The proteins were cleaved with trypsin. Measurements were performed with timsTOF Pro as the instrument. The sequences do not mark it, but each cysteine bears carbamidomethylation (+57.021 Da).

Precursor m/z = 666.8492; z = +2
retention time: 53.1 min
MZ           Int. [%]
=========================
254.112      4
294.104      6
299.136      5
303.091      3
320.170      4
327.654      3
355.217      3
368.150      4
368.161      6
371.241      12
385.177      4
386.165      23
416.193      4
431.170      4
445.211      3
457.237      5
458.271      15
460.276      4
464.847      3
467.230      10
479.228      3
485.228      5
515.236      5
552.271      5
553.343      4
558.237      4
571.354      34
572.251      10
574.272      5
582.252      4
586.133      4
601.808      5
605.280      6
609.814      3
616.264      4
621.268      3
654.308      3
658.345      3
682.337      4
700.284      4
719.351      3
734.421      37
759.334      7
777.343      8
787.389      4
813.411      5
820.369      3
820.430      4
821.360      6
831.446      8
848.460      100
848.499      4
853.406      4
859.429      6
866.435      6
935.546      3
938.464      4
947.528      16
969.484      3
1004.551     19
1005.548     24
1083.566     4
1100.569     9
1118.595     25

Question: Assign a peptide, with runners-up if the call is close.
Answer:
1. DVNGVNYLSPVR - 99%

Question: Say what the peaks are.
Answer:
m/z 371.241: y3
m/z 386.165: b4
m/z 458.271: y4
m/z 553.343: y5-H2O
m/z 571.354: y5
m/z 582.252: b6-NH3
m/z 734.421: y6
m/z 848.460: y7
m/z 947.528: y8
m/z 1004.551: y9
m/z 1118.595: y10

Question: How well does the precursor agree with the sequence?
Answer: Against the calculated m/z of 666.8490, the error is +0.4 ppm.

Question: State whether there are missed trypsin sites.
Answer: No site was missed.

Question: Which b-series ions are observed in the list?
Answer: b4.